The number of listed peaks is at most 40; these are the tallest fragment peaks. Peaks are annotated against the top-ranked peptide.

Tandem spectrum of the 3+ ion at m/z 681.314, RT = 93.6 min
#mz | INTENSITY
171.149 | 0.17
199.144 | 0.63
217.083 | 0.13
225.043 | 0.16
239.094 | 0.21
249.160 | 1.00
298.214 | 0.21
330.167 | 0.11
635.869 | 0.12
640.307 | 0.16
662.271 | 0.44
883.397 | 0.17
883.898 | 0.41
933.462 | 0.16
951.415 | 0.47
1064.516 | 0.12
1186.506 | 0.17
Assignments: 217.083 int SE; 249.160 a2; 330.167 int ISE; 640.307 y5; 662.271 y11++; 883.397 y15++; 883.898 b15++
Sequence: YISEILHDDC[+57.0215]GVYSNTR
Reliability: 90%
Modified residues: carbamidomethylation on C10
Molecular formula: C87H132N24O31S
Explained intensity: 50%
Cleavages seen: 4 of 16
From protein: Phosphotransferase (hxk-2, Q9XU15)
Location: 367-383
Measured neutral mass: 2040.920 Da
Residues whose order the peaks leave open: Y1-I2, S3-L6, H7-V12, Y13-N15, T16-R17

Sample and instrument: The sample analysed here came from Caenorhabditis elegans. The study asks how C. elegans encodes a learned salt concentration, and seeks neuronal targets of the kinase PKC-1. Neuron-specific proteins were biotinylated by pan-neuronal TurboID and enriched with streptavidin. Total and phosphopeptide profiles were then compared between pkc-1 loss-of-function mutants and worms expressing gain-of-function pkc-1 pan-neuronally, in triplicate. Experimental condition: material: whole animals, neuronal proteins labelled by TurboID; genotype: pan-neuronal pkc-1(A160E) gain of function; pan-neuronal TurboID; time: young adult; extract: streptavidin-enriched proteins, total peptides. The proteins were cleaved with trypsin. Acquisition details: instrument Q Exactive HF, fragmentation HCD.